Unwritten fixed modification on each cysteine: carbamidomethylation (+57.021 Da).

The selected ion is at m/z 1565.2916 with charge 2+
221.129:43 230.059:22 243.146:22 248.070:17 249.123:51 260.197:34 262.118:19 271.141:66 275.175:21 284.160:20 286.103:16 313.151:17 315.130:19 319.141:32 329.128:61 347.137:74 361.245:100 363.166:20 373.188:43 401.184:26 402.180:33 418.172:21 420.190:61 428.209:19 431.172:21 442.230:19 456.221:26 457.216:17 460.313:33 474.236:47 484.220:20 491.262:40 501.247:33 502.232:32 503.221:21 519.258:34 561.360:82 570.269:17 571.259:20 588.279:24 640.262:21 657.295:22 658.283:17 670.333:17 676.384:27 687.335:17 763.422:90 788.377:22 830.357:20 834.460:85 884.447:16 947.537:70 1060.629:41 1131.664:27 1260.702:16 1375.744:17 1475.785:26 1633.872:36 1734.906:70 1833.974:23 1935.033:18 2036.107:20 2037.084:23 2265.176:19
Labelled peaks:
mz,ion
361.245,y3
763.422,y7
834.460,y8
561.360,y5
347.137,VCS internal
947.537,y9
1734.906,y17
271.141,NGV internal
420.190,b4
329.128,VCS-H2O internal
249.123,b2
221.129,a2
1060.629,y10
491.262,a5
1633.872,y16
519.258,b5
260.197,y2
460.313,y4
501.247,b5-H2O
402.180,b4-H2O
502.232,b5-NH3
319.141,FNG internal
676.384,y6
1131.664,y11
1475.785,y14
1833.974,y18
230.059,CS-H2O internal
431.172,NGVC internal
418.172,CSVA internal
363.166,b3
2036.107,y20
2265.176,y23
315.130,NEA internal
262.118,FN internal
1935.033,y19
248.070,CS internal
1260.702,y12
Candidate peptides: {"TFNGVCSVASATTVTGTTNEALLASDTVTLK": "high, 99%"}
Modified residues: only the fixed ones | Calculated mass: 3128.5547 Da | Error: +4.4 ppm | Explained intensity: 72% | Cleavages seen: 22 of 30 | Stretches of unproven order: T1-F2, C6-V8, A9-A11, G16-T17, T18-N19, L30-K31

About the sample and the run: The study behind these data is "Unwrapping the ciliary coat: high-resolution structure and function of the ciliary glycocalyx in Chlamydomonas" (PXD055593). The origin of the sample is Chlamydomonas reinhardtii. Sample conditions: strain: M32; genotype: wild type; material: isolated cilia. The digestion used trypsin. Mass spectrometer: Q Exactive HF. Fragmentation method: HCD.